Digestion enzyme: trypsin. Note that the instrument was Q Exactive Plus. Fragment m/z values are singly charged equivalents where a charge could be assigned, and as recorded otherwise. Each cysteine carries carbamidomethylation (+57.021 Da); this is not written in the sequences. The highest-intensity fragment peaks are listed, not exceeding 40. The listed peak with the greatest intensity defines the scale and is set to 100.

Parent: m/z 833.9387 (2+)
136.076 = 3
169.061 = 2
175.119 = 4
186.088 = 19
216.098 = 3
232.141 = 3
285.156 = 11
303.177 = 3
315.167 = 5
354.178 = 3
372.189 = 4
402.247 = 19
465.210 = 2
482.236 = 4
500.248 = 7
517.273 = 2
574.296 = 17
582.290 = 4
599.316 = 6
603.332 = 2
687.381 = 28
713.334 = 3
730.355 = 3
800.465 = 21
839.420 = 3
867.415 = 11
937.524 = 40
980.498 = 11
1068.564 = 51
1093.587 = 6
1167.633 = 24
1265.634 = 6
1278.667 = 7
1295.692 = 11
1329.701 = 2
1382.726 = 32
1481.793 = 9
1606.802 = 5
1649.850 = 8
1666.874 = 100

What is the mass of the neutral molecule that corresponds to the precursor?
Result 1665.863 Da; calc: (m/z − 1.00728) × 2.

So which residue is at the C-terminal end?
Residue: arginine (R).

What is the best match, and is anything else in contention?
1. ANVSQVMHIIGDVAGR [near certain, 99%]

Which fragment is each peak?
parent 1666.874 | y10 1068.564 | y9 937.524 | y13 1382.726 | y7 687.381 | y11 1167.633 | y8 800.465 | b2 186.088 | y4 402.247 | y6 574.296 | b8 867.415 | y12 1295.692 | b3 285.156 | b9 980.498 | y14 1481.793 | y12-NH3 1278.667 | b5 500.248 | b6 599.316 | b12 1265.634 | b10 1093.587 | int. VSQ 315.167 | b6-NH3 582.290 | b4 372.189 | y1 175.119 | b5-H2O 482.236 | a8 839.420 | y3 303.177 | b7 730.355 | int. SQ 216.098 | b7-NH3 713.334 | b4-H2O 354.178 | y2 232.141 | b2-NH3 169.061 | y5 517.273

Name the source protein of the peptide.
Ribose-phosphate pyrophosphokinase (prs, A0A0P8J226), residues 199 to 214.

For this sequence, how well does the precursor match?
Calculation gives m/z 833.9383, hence an error of +0.5 ppm.

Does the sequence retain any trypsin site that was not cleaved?
Count: 0.